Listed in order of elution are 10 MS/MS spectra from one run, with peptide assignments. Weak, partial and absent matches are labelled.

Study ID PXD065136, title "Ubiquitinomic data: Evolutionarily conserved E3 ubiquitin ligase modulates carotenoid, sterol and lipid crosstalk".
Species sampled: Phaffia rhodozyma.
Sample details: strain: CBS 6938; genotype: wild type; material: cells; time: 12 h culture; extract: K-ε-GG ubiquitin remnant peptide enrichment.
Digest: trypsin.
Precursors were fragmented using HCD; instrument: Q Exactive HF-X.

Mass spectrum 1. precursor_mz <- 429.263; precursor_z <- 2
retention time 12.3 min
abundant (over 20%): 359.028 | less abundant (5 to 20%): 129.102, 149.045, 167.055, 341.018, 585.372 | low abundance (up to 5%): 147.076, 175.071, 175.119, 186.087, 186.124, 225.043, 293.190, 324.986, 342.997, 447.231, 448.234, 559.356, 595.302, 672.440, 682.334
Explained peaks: 175.119 y1, 293.190 y5²⁺, 585.372 y5
Candidate: SGKPIISR
Confidence: tentative, 45%

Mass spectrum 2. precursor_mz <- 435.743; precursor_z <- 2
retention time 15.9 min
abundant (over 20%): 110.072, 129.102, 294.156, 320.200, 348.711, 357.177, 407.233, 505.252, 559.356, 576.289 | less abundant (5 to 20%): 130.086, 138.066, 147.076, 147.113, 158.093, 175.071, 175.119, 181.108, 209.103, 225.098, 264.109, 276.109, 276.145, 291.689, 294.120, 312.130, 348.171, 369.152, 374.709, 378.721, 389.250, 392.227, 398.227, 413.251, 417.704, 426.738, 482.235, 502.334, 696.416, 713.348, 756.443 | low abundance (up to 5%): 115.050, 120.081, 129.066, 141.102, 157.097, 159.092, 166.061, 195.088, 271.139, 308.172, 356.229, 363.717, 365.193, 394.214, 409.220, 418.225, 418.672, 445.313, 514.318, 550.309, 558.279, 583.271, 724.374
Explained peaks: nothing assigned
Candidate: not identified
Part of the spectrum fits: GVHASGWR/2 at m/z 435.22, with 157.097 b2, 175.119 y1, 294.156 b3, 365.193 b4, 505.252 y4, 576.289 y5, 713.348 y6

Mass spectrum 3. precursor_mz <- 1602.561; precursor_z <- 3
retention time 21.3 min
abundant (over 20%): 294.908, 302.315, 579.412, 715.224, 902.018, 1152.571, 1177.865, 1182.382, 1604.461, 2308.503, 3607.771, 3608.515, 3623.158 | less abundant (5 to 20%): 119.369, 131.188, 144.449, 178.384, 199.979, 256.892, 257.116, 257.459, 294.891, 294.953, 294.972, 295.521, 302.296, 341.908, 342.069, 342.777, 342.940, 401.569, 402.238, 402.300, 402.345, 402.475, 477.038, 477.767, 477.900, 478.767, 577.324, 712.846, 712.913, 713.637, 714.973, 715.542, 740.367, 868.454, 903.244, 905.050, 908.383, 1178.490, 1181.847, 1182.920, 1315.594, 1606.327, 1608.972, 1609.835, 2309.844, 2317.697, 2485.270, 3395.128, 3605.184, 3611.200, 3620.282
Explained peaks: nothing assigned
Candidate: unknown

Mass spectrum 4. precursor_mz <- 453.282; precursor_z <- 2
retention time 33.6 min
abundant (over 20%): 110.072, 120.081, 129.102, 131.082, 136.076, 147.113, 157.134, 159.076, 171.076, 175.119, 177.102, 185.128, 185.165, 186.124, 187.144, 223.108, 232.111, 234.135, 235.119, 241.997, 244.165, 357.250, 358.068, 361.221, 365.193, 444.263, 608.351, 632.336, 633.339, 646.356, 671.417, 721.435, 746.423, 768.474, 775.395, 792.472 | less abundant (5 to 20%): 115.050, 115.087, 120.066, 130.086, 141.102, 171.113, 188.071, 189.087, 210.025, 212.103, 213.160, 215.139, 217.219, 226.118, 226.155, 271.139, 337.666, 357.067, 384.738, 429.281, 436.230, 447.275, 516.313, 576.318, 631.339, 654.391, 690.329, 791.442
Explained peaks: 110.072 immonium H, 129.102 y1-H2O, 130.086 y1-NH3, 147.113 y1, 157.134 a2, 185.128 b2, 357.250 y3, 361.221 y7²⁺, 365.193 internal-LGGH, 608.351 y6, 721.435 y7, 792.472 y8
Candidate: IALGGHPLK
Confidence: good, 90%
Modified residues: none; From protein: Succinate-semialdehyde dehydrogenase, mitochondrial (A0A0F7SP90); Species: Phaffia rhodozyma

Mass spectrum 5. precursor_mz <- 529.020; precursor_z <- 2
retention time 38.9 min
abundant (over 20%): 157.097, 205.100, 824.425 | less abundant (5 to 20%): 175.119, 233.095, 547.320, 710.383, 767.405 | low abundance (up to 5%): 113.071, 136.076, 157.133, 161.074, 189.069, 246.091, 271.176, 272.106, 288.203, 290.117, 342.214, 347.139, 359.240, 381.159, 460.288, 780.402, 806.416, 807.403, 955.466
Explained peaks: nothing assigned
Candidate: no reliable match
Part of the spectrum fits: TMGGYSTAIR/2 at m/z 528.76, with 175.119 y1, 233.095 b2, 288.203 y2, 290.117 b3, 347.139 b4, 359.240 y3, 460.288 y4, 547.320 y5, 710.383 y6, 767.405 y7, 824.425 y8, 955.466 y9

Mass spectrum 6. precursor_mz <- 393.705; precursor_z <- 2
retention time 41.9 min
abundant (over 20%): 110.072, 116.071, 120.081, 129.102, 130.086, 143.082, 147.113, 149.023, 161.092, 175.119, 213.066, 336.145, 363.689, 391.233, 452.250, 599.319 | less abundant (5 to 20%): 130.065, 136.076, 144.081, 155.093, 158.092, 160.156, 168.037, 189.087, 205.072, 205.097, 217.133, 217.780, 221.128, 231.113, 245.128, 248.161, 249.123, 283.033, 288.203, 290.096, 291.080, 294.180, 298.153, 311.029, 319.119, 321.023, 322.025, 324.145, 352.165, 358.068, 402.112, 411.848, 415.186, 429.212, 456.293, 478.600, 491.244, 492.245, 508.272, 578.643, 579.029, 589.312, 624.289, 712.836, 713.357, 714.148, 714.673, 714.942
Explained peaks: nothing assigned
Candidate: none found

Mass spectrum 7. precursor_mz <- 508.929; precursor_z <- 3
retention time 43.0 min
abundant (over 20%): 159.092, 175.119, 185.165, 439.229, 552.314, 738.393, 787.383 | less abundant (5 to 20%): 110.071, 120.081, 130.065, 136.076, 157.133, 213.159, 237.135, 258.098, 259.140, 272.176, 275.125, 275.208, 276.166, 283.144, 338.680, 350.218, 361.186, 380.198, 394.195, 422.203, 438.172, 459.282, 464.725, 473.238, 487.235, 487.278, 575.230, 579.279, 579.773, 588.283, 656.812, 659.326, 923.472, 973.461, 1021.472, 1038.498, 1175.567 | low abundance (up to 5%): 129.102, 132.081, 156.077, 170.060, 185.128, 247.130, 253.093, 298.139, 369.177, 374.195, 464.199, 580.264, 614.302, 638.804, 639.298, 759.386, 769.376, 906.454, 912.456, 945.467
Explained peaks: nothing assigned
Candidate: unknown

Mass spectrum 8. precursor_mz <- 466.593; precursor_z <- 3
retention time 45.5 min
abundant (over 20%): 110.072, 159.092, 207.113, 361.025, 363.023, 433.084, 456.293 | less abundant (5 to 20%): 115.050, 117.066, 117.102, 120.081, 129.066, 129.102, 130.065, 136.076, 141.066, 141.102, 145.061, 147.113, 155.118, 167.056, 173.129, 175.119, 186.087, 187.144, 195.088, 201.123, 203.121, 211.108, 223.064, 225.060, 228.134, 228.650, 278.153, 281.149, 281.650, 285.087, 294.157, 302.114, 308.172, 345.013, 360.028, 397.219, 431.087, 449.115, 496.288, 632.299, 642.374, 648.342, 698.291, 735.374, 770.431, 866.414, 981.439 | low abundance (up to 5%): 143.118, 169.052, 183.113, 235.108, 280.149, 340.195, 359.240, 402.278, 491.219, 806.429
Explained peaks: 159.092 immonium W, 175.119 y1, 211.108 b2-NH3, 228.134 b2, 228.650 y4²⁺, 359.240 y3, 456.293 y4, 642.374 y5, 770.431 y6
Candidate: VQASK(+114.04)QWPLAR
Confidence: good, 90%
Modified residues: a diglycine remnant of ubiquitin on K5; From protein: N-terminal acetyltransferase (A0A0F7SQ76); Species: Phaffia rhodozyma

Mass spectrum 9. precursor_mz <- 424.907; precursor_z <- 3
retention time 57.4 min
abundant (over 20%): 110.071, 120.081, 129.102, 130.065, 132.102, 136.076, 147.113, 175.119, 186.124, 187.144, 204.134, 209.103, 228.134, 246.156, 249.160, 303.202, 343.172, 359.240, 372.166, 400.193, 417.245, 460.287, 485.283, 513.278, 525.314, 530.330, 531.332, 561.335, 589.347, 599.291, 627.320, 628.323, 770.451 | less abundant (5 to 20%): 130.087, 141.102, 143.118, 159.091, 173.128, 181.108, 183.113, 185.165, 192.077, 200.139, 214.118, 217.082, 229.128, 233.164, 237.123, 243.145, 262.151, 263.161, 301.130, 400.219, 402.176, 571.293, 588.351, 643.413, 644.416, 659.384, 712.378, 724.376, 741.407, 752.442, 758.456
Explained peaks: 110.071 immonium H, 136.076 immonium Y, 175.119 y1, 181.108 a2, 209.103 b2, 228.134 internal-IGG, 229.128 y2-NH3, 246.156 y2, 359.240 y3, 372.166 b3, 460.287 y4, 561.335 y5, 599.291 b6, 712.378 b7, 770.451 y8-H2O
Candidate: AHYIGGLTTLAR
Confidence: firm, 99%
Modified residues: none; From protein: TPR-containing nuclear phosphoprotein that regulates K( ) uptake (A0A0F7SEY4); Species: Phaffia rhodozyma

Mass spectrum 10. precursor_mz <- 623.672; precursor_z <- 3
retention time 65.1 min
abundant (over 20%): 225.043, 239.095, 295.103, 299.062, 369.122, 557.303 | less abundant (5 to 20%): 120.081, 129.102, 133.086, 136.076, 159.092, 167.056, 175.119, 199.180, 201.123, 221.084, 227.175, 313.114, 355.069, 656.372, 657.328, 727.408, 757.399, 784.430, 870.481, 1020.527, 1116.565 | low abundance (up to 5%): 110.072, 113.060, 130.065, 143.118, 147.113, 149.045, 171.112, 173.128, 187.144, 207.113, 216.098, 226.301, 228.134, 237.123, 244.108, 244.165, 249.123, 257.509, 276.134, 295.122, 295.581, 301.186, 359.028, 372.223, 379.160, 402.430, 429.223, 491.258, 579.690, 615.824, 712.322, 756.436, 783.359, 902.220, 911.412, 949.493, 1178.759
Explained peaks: 129.102 y1-H2O, 147.113 y1, 159.092 immonium W, 244.165 y2, 301.186 y3, 372.223 y4, 429.223 b2, 491.258 y11-H2O²⁺, 557.303 y6, 656.372 y7, 727.408 y8, 757.399 b6, 784.430 y9, 870.481 b7
Candidate: WK(+114.04)ASLGLNTGAVGQAGPK
Confidence: firm, 99%
Modified residues: a diglycine remnant of ubiquitin on K2; From protein: Rho GDP-dissociation inhibitor (A0A0F7SX49); Species: Phaffia rhodozyma